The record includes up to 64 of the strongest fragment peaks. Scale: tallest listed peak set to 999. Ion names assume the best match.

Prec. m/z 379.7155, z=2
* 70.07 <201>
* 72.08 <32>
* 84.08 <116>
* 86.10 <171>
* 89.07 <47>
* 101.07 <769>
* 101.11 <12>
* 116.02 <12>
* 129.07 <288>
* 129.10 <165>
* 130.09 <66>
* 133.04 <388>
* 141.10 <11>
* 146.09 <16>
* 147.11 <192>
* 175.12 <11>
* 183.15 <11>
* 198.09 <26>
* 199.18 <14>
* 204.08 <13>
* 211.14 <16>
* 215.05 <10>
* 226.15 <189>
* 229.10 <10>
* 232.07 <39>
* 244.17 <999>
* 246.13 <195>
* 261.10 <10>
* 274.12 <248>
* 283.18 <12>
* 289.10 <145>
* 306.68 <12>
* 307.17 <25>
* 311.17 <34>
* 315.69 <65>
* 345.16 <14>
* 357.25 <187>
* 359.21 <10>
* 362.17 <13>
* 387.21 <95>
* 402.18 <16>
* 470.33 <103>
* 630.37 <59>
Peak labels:
- y2, 244.17
- a2, 101.07
- b2, 129.07
- imm(P), 70.07
- y1, 147.11
- y2-18, 226.15
- y3, 357.25
- imm(L/I), 86.10
- y1-18, 129.10
- imm(K-17), 84.08
- y1-17, 130.09
- b3-18, 198.09
- internal-LP, 211.14
- y7-17(2+), 306.68
- imm(K), 101.11
- internal-LP-28, 183.15
Candidate sequences: {"GASGGALPK via the M+1 peak": "75%", "KPAM[+15.9949]APK": "15%"}
Another sequence also explains some of the peaks.
Measured neutral mass: 757.416 Da (M+1 peak)

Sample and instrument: The sample was prepared from Homo sapiens. The sample: strain: EndoC-betaH3; material: cell lysate immunoprecipitate; treatment: glucose 5 mM; extract: co-immunoprecipitation eluate, in-gel digest.